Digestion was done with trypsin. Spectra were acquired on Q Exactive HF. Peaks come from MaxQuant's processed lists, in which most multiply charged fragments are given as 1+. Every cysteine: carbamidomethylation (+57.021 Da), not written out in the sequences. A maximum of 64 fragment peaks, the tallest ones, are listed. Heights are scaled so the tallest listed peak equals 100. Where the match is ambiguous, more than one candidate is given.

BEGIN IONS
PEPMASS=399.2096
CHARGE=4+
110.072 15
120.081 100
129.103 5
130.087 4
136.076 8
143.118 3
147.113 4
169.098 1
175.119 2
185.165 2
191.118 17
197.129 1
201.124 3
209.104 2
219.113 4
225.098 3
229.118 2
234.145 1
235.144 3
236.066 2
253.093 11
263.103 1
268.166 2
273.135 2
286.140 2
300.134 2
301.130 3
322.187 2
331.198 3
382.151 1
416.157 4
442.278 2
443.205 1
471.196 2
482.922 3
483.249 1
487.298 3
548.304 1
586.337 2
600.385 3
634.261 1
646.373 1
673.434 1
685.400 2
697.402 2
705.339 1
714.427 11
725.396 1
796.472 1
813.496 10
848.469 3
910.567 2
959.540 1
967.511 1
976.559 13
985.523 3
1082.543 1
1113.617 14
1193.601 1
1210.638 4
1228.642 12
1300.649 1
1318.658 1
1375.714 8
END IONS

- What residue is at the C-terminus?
  The residue is lysine (K).

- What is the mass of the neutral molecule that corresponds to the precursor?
  From (m/z − 1.00728) × 4 we get 1592.809 Da.

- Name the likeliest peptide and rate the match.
  FAFDHYVNLRPSK, 0.99

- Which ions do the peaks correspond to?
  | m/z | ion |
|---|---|
| 110.072 | Imm-H |
| 120.081 | Imm-F |
| 129.103 | y1-H2O |
| 130.087 | y1-NH3 |
| 136.076 | Imm-Y |
| 147.113 | y1 |
| 191.118 | a2 |
| 219.113 | b2 |
| 225.098 | DH-CO internal |
| 234.145 | y2 |
| 253.093 | DH internal |
| 263.103 | FD internal |
| 273.135 | HY-CO internal |
| 301.130 | HY internal |
| 331.198 | y3 |
| 416.157 | DHY internal |
| 471.196 | AFDH internal |
| 482.922 | y12+++ |
| 487.298 | y4 |
| 548.304 | y9-H2O++ |
| 600.385 | y5 |
| 697.402 | y6-NH3 |
| 714.427 | y6 |
| 796.472 | y7-NH3 |
| 813.496 | y7 |
| 959.540 | y8-NH3 |
| 976.559 | y8 |
| 1113.617 | y9 |
| 1210.638 | y10-H2O |
| 1228.642 | y10 |
| 1375.714 | y11 |

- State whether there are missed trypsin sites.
  No, none.